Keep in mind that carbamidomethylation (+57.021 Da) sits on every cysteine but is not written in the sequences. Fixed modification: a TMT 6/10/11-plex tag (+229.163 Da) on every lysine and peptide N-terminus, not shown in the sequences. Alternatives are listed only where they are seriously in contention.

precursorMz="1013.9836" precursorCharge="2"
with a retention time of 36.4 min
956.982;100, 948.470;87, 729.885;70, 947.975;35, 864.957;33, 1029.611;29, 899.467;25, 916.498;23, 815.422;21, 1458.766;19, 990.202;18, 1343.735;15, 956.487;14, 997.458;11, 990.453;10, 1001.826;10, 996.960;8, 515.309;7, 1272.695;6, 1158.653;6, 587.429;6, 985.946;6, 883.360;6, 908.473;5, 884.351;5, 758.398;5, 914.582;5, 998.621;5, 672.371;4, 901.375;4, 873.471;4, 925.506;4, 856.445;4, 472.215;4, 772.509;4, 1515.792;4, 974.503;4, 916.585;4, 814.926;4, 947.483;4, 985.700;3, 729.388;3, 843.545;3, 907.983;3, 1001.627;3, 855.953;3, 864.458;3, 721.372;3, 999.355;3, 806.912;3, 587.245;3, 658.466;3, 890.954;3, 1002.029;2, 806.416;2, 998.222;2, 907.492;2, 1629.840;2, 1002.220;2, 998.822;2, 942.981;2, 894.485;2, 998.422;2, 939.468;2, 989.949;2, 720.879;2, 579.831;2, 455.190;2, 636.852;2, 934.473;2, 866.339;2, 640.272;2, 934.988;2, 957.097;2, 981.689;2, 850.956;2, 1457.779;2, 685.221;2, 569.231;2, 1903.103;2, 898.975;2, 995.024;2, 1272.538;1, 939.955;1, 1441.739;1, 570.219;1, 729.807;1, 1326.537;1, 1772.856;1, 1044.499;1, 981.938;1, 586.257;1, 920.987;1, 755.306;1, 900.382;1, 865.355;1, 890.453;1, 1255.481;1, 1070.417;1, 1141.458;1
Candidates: {"KANAADENANGNVS(+79.97)N": "99%"}
Chemical formula: C73[13C]8H134N23[15N]2O33P
Theoretical neutral mass: 2025.9523 Da
Precursor error: +0.2 ppm
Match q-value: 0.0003
Protein's organism: Plasmodium falciparum
Precursor neutral mass: 2025.953 Da
Marked peaks:
y5-H3PO4 472.215
b7++ 579.831
y6-H3PO4 586.257
b1 587.429
b8++ 636.852
b2 658.466
b9++ 672.371
b10-NH3++ 720.879
b10++ 729.388
b3 772.509
b12-NH3++ 806.416
b12-NH3++ 13C 806.912
b12++ 814.926
b4 843.545
b13-NH3++ 855.953
b13++ 864.458
b14-H3PO4++ 898.975
y9-H3PO4 900.382
b5 914.582
b6 1029.611
b7 1158.653
b8 1272.695
b9 1343.735
b10 1457.779

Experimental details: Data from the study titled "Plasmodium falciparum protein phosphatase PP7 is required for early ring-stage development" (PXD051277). Sample: Plasmodium falciparum 3D7. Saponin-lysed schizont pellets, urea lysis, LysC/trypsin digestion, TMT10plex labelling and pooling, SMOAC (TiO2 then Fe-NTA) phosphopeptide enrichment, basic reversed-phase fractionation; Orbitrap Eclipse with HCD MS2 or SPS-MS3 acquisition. Proteins were cut into peptides with trypsin. The fragmentation method was CID, and the measurements were made on Orbitrap Eclipse.